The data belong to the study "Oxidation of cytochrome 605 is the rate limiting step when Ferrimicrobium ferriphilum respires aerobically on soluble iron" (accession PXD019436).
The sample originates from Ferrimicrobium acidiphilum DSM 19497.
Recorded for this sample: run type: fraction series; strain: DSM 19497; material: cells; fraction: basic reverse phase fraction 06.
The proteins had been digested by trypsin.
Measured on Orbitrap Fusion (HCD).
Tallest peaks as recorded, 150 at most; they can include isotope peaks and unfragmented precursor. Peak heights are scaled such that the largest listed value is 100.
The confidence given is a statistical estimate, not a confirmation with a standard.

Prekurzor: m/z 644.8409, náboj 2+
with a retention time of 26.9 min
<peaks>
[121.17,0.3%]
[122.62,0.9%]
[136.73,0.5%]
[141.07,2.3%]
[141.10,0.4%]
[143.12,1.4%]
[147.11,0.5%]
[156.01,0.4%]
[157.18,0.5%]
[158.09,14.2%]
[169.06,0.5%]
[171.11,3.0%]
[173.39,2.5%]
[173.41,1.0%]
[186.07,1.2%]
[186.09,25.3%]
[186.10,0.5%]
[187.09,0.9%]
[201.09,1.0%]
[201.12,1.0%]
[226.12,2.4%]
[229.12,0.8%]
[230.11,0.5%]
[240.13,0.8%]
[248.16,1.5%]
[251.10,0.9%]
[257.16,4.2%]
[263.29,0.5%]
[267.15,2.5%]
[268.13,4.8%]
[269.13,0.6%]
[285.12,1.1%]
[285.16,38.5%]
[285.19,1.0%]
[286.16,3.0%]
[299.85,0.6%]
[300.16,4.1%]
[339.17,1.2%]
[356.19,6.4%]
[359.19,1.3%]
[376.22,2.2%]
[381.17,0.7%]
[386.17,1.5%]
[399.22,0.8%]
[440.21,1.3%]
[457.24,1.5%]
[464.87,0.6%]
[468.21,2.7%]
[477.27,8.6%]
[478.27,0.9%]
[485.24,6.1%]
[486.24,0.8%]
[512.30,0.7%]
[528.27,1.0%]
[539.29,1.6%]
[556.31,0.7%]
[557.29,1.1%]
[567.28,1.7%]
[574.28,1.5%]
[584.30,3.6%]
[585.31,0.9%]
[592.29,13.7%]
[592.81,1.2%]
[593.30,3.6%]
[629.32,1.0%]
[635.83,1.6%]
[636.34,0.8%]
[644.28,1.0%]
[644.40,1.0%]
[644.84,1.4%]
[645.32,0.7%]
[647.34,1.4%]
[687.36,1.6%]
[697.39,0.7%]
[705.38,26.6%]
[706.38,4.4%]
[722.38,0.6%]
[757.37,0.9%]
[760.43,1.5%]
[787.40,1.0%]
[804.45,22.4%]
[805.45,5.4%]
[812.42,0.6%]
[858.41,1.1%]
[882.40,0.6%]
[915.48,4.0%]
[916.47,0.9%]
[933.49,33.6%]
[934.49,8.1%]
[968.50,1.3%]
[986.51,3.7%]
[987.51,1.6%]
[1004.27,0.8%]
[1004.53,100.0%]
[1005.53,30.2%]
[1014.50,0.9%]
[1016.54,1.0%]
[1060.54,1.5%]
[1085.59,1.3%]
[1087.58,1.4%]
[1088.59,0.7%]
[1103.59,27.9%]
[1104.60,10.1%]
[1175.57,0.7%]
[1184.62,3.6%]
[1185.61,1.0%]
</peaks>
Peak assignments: y1+ +K 147.11; y2+ +T 248.16; y3+ +Q 376.22; y4+ +T 477.27; y5+ +D 592.29; y6+ +I 705.38; y7+ +V 804.45; y8+ +E 933.49; y9+ +A 1004.53; y10+ +V 1103.59; b2+ +NA 186.09; b3+ +V 285.16; b4+ +A 356.19; b5+ +E 485.24; b6+ +V 584.30; b7+ +I 697.39; b8+ +D 812.42; y3-NH3+ 359.19; y5-H2O+ 574.28; y8-H2O+ 915.48; y8-NH3+ 916.47; y9-H2O+ 986.51; y10-H2O+ 1085.59; b2-NH3+ 169.06; b3-H2O+ 267.15; b3-NH3+ 268.13; b4-NH3+ 339.17; b5-NH3+ 468.21; b6-NH3+ 567.28; a2+ 158.09; a3+ 257.16; a5+ 457.24; prec++ 644.84; internal AV-CO 143.12; internal AV 171.11; internal AE 201.09; internal EV-CO 201.12; internal EV 229.12; internal TQ 230.11; internal VAE 300.16; internal VAEV 399.22; b2+ M+1 187.09; b3-NH3+ M+1 269.13; b3+ M+1 286.16; y4+ M+1 478.27; b5+ M+1 486.24; b6+ M+1 585.31; y5+ M+1 593.30; y6+ M+1 706.38; y7+ M+1 805.45; y8+ M+1 934.49; y9-H2O+ M+1 987.51; y9+ M+1 1005.53; y10+ M+1 1104.60
Candidate: NAVAEVIDTQTK
Posterior probability: 99%
PTMs: none
Molecular formula: C54H93N15O21
Mass error: +0.2 ppm
Intensity explained: 89%
Cleavages seen: 10 of 11
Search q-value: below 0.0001
Protein match: Uncharacterized protein (FEAC_09450, A0A0D8FVC6)
Taxon: Ferrimicrobium acidiphilum
Measured neutral mass: 1287.667 Da
Peptide ends: one end was not made by the enzyme